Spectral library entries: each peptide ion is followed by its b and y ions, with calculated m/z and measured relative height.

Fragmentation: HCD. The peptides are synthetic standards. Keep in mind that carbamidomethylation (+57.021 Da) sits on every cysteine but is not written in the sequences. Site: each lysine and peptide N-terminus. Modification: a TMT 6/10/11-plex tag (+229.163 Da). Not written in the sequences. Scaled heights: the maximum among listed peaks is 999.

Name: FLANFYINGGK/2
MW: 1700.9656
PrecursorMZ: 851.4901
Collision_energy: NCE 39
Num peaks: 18
376.2757 180 y1
377.2386 879 b1
433.2972 170 y2
490.3227 999 b2
561.3598 430 b3
604.3616 539 y4
675.4027 480 b4
717.4457 290 y5
822.4711 360 b5
880.5090 260 y6
985.5345 260 b6
1027.5774 110 y7
1098.6185 100 b7
1141.6204 110 y8
1212.6575 150 y9
1269.6830 10 b9
1325.7415 80 y10
1326.7043 50 b10

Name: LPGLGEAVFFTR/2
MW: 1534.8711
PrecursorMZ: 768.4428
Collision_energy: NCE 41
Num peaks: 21
175.1190 360 y1
276.1666 70 y2
343.2543 699 b1
423.2350 80 y3
440.3070 20 b2
497.3285 60 b3
570.3035 120 y4
610.4125 100 b4
667.4340 100 b5
669.3719 60 y5
740.4090 280 y6
796.4766 190 b6
867.5137 240 b7
869.4516 40 y7
926.4730 170 y8
966.5822 100 b8
1039.5571 60 y9
1096.5786 150 y10
1113.6505 30 b9
1193.6313 999 y11
1361.7666 40 b11

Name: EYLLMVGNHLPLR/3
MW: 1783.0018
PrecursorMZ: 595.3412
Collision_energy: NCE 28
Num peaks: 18
175.1190 307 y1
318.2030 307 y5++
359.2128 154 b1
375.2245 230 y6++
385.2558 922 y3
403.7352 230 y7++
453.2694 230 y8++
498.3398 538 y4
518.7897 154 y9++
522.2761 230 b2
635.3602 615 b3
643.8419 154 b9++
748.4443 845 b4
749.4417 999 y6
806.4631 768 y7
879.4847 461 b5
905.5316 230 y8
1036.5720 154 y9

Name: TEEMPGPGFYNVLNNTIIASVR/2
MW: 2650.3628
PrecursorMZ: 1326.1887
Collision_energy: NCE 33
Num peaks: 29
175.1190 130 y1
274.1874 20 y2
331.2179 90 b1
361.2194 80 y3
432.2565 160 y4
460.2605 180 b2
545.3406 100 y5
589.3031 679 b3
658.4246 40 y6
720.3436 999 b4
759.4723 40 y7
817.3963 80 b5
873.5153 40 y8
874.4178 190 b6
889.4834 50 y16++
966.5205 380 y18++
987.5582 90 y9
1028.4921 40 b8
1032.0408 60 y19++
1100.6422 110 y10
1175.5604 70 b9
1199.7107 40 y11
1313.7535 80 y12
1338.6238 20 b10
1452.6666 20 b11
1476.8169 60 y13
1551.7351 30 b12
1777.9596 20 y16
1932.0338 130 y18

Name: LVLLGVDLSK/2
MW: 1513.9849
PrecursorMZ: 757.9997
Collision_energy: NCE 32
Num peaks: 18
343.2543 899 b1
376.2757 270 y1
442.3227 999 b2
463.3078 290 y2
555.4067 979 b3
576.3918 829 y3
668.4908 789 b4
691.4188 420 y4
725.5123 310 b5
790.4872 170 y5
824.5807 220 b6
847.5087 919 y6
939.6076 390 b7
960.5927 440 y7
1052.6917 80 b8
1073.6768 390 y8
1139.7238 50 b9
1172.7452 280 y9

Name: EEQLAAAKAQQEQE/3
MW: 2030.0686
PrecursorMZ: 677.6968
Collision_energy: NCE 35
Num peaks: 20
148.0604 150 y1
276.1190 110 y2
359.2128 70 b1
405.1616 20 y3
488.2554 110 b2
533.2202 30 y4
616.3140 599 b3
650.3873 999 b8++
685.9058 490 b9++
729.3980 350 b4
749.9351 619 b10++
772.4175 20 y12++
800.4351 280 b5
813.9644 310 b11++
871.4723 110 b6
878.4857 240 b12++
942.5094 100 b7
1089.5737 30 y7
1160.6108 40 y8
1231.6479 20 y9

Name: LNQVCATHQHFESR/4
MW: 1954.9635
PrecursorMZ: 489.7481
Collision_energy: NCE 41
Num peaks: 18
175.1190 350 y1
262.1510 549 y2
314.1510 10 y7+++
343.2543 619 b1
391.1936 170 y3
457.2972 999 b2
470.7228 180 y7++
521.2466 110 y8++
538.2620 310 y4
556.7653 40 y9++
585.3558 839 b3
636.7806 80 y10++
675.3209 609 y5
684.4242 70 b4
803.3795 440 y6
940.4384 190 y7
1041.4861 80 y8
1112.5232 20 y9

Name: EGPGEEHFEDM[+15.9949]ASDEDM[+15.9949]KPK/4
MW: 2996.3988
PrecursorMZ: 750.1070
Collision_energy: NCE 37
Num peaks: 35
359.2128 110 b1
376.2757 40 y1
415.7968 50 y3++
416.2343 80 b2
473.3285 350 y2
483.2299 859 b7++
489.3145 230 y4++
513.2870 10 b3
546.8280 40 y5++
556.7642 210 b8++
570.3085 100 b4
611.3493 90 y6++
621.2855 270 b9++
668.8628 40 y7++
678.7989 390 b10++
699.3511 390 b5
712.3788 120 y8++
724.0114 20 y14+++
747.8973 110 y9++
752.3166 100 b11++
787.8351 30 b12++
821.4150 50 y10++
828.3937 999 b6
830.5864 10 y3
831.3512 10 b13++
878.9285 70 y11++
888.8646 30 b14++
943.4498 70 y12++
965.4526 150 b7
1010.8994 30 b16++
1016.9840 50 y13++
1085.5134 10 y14++
1112.5210 20 b8
1241.5636 20 b9
1356.5906 20 b10

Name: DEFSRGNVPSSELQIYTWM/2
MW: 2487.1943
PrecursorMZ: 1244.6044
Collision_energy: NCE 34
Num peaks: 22
336.1376 156 y2
345.1971 156 b1
437.1853 31 y3
474.2397 73 b2
616.3171 21 b9++
621.3082 31 b3
659.8331 21 b10++
703.3491 31 b11++
708.3402 10 b4
767.8704 333 b12++
824.4124 260 b13++
864.4413 31 b5
888.4417 999 b14++
944.9838 302 b15++
1026.5154 125 b16++
1035.5057 52 b7
1077.0393 62 b17++
1134.5741 125 b8
1318.6589 10 b10
1534.7335 42 b12
1647.8176 21 b13
1775.8761 21 b14

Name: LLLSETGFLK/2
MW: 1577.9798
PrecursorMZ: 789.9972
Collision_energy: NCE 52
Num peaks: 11
343.2543 999 b1
376.2757 200 y1
456.3383 390 b2
489.3598 60 y2
569.4224 120 b3
636.4282 10 y3
656.4544 60 b4
693.4497 20 y4
785.4970 30 b5
794.4974 10 y5
943.5662 10 b7